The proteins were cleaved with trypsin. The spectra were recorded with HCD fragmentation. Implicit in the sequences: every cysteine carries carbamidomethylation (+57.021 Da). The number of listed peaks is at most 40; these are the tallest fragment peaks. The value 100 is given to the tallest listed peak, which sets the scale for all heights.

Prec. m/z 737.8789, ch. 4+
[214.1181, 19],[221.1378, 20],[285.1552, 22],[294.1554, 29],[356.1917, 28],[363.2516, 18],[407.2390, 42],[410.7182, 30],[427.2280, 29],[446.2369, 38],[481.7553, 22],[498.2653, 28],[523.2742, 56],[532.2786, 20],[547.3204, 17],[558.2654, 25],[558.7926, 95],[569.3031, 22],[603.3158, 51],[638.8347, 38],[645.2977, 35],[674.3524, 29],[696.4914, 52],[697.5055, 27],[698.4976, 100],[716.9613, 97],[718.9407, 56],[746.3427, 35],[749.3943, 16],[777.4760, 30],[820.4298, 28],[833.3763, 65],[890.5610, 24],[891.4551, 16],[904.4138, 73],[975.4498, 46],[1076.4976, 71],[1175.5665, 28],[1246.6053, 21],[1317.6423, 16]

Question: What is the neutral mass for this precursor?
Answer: 2947.486 Da, found by subtracting 1.00728 from the m/z and multiplying the difference by 4.

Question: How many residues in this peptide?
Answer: It has 32 residues.

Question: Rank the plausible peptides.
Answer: {"[Carbamyl]-HLLPTSGAAATAAAAAAAAAAVTAASTSYYGR": "confident, 99%"}

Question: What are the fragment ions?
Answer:
mz,ion
214.1181,int AAA
285.1552,int AAAA
294.1554,b2
407.2390,b3
410.7182,b8^2+
446.2369,b9^2+
481.7553,b10^2+
523.2742,b11-18^2+
532.2786,b11^2+
558.2654,y4
558.7926,b12-18^2+
603.3158,b13^2+
638.8347,b14^2+
645.2977,y5
674.3524,b15^2+
746.3427,y6
749.3943,b7
820.4298,b8
833.3763,y7
904.4138,y8
975.4498,y9
1076.4976,y10
1175.5665,y11
1246.6053,y12
1317.6423,y13

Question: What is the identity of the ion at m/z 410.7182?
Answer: That's b8^2+ at m/z 410.7182, in other words the first 8 residues (HLLPTSGA), charge 2+.